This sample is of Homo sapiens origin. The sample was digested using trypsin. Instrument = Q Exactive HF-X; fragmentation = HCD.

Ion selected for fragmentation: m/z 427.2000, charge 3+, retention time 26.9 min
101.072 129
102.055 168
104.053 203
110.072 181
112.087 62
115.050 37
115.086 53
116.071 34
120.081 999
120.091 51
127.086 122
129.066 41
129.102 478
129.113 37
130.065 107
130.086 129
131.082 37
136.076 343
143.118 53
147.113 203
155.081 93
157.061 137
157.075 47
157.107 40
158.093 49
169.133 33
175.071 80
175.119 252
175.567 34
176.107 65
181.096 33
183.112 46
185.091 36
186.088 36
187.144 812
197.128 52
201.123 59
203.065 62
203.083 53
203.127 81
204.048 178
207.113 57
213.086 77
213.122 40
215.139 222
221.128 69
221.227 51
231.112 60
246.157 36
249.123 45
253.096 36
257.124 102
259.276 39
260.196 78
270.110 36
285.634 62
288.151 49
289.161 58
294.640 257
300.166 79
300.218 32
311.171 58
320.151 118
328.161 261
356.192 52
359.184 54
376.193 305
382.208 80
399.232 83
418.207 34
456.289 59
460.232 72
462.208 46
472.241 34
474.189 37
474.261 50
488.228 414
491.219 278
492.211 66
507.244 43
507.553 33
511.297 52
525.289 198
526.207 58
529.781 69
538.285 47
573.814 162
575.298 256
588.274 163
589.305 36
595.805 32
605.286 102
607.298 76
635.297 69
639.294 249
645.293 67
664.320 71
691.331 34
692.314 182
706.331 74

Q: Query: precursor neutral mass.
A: Take the m/z, subtract 1.00728, multiply what remains by 3, and you get 1278.578 Da.

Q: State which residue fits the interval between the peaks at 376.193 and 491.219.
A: Taking the difference yields 115.026, in agreement with aspartate (D), residue mass 115.027.

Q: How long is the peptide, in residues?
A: 12 amino acid residues.

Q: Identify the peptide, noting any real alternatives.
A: RMAEFGPDSGGR
ID confidence: 0.99

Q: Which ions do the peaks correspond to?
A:
102.055 → immonium E
104.053 → immonium M
112.087 → immonium R-NH3
120.081 → immonium F
129.113 → a1
157.107 → y1-H2O
158.093 → y1-NH3
175.119 → y1
270.110 → internal GPD
285.634 → y6-H2O^2+
288.151 → b2
289.161 → y3
294.640 → y6^2+
359.184 → b3
376.193 → y4
460.232 → a4
474.189 → y5-NH3
488.228 → b4
491.219 → y5
588.274 → y6
607.298 → a5
635.297 → b5
645.293 → y7
664.320 → a6
692.314 → b6